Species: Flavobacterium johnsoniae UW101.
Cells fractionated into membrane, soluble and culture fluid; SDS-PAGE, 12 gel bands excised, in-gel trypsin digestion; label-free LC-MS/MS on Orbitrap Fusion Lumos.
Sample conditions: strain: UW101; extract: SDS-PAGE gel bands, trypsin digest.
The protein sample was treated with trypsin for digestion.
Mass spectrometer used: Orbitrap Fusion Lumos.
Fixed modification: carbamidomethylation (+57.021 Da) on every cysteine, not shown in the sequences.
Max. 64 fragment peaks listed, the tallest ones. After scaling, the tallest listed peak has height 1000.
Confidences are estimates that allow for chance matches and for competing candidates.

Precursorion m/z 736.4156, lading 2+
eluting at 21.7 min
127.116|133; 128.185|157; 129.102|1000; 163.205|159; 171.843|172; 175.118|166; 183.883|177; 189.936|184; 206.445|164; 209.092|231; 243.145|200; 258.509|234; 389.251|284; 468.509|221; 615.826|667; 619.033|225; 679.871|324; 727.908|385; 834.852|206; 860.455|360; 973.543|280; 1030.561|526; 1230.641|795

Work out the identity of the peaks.
175.118 [y1 +R], 389.251 [y3 +LT], 860.455 [y7], 973.543 [y8 +I], 1030.561 [y9 +G], 1230.641 [y11 +AE], 615.826 [y11++], 679.871 [y12++ +K], 243.145 [internal-NK]

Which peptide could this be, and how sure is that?
LKAEGINKNDLTR - high

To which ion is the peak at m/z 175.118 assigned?
At m/z 175.118 the ion is y1, which denotes the last residue (R), charge 1+.

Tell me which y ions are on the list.
y1, y3, y7, y8, y9, y11 and y12.